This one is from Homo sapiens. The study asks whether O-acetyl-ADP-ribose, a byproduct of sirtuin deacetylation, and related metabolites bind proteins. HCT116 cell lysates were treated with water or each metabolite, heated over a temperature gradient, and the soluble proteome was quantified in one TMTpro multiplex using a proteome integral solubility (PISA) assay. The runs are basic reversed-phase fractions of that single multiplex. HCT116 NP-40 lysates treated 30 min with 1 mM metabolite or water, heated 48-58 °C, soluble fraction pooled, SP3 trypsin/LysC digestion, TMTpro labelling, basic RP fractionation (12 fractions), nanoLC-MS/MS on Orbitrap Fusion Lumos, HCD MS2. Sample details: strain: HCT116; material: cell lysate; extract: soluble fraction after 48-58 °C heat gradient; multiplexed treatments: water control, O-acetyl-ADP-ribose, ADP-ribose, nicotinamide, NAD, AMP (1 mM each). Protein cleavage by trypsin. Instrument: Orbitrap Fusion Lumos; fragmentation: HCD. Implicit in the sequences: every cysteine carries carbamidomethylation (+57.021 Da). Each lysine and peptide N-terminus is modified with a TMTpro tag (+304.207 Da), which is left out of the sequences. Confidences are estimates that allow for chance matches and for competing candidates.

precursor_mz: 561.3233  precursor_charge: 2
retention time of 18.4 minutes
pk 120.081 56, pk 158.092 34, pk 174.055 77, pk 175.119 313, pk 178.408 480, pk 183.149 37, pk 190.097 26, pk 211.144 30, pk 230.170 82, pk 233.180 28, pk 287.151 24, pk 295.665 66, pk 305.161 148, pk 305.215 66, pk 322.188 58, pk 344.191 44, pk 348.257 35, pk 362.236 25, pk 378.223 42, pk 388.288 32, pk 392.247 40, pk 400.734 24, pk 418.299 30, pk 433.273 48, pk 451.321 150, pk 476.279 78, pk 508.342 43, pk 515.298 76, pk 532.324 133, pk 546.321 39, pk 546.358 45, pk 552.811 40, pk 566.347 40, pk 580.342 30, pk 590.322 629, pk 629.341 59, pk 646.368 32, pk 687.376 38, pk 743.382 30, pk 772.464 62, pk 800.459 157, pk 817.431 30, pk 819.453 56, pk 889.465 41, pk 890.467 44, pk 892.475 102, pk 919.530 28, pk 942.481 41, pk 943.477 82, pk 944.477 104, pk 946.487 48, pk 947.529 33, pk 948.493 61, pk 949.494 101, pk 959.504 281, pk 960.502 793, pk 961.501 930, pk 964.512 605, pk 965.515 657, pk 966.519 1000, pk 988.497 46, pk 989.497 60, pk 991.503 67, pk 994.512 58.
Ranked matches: {"GNNPIFR": "very high"}
Mods: only the fixed ones
Formula: C44[13C]7H81N13[15N]2O13
Precursor mass error: +0.6 ppm
Intensity explained: 24%
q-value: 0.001
Protein match: Delta(24)-sterol reductase (DHCR24, Q15392)
Position in protein: 346-352
Cleavage: one end was not made by the enzyme
Peak labels:
m/z 120.081: immonium F
m/z 158.092: y1-NH3
m/z 175.119: y1
m/z 305.161: y2-NH3
m/z 305.215: tag ion
m/z 322.188: y2
m/z 362.236: b1
m/z 476.279: b2
m/z 515.298: y4-NH3
m/z 532.324: y4
m/z 552.811: prec-NH3++
m/z 590.322: b3
m/z 629.341: y5-NH3
m/z 646.368: y5
m/z 687.376: b4
m/z 743.382: y6-NH3
m/z 772.464: a5
m/z 800.459: b5
m/z 919.530: a6
m/z 947.529: b6